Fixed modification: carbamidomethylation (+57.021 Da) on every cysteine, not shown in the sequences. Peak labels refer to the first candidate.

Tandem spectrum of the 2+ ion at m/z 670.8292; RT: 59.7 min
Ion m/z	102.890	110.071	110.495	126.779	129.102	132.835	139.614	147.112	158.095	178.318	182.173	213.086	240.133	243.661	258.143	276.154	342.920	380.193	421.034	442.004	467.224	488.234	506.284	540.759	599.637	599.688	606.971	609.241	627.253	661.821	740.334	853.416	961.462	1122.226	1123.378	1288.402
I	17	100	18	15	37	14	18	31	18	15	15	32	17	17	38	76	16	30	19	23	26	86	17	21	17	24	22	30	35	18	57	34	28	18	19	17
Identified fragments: 147.112 = y1 +K | 276.154 = y2 +E | 488.234 = y4 +PD | 961.462 = y8 | 380.193 = b3 +[Acetyl]-SIH | 467.224 = b4 +S | 627.253 = b5 +C | 740.334 = b6 +I | 853.416 = b7 +L | 129.102 = y1-H2O | 258.143 = y2-H2O | 540.759 = y9-H2O++ | 609.241 = b5-H2O | 661.821 = p-H2O++ | 213.086 = int. PD | 110.071 = imm H
Candidates, best first:
1) [Acetyl]-SIHSCILPDEK	0.99
Elemental formula: C57H93N15O20S | Calculated mass: 1339.6442 Da | Explained intensity: 66% | Bonds covered: 7 of 10 | Source protein: START domain-containing protein 10 (stard14, A0A671UNT3) | Protein positions: 2-12 | Precursor neutral mass: 1339.644 Da | Residues whose order the peaks leave open: S1-H3, P8-D9

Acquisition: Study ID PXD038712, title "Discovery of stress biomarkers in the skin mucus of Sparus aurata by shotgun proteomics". Sample from Sparus aurata. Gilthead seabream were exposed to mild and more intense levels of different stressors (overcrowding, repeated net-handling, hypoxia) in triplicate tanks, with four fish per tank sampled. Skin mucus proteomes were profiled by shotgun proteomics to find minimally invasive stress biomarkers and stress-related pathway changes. Experimental condition: material: skin mucus; treatment: hypoxia. The proteins had been digested by trypsin. Instrument = Q Exactive.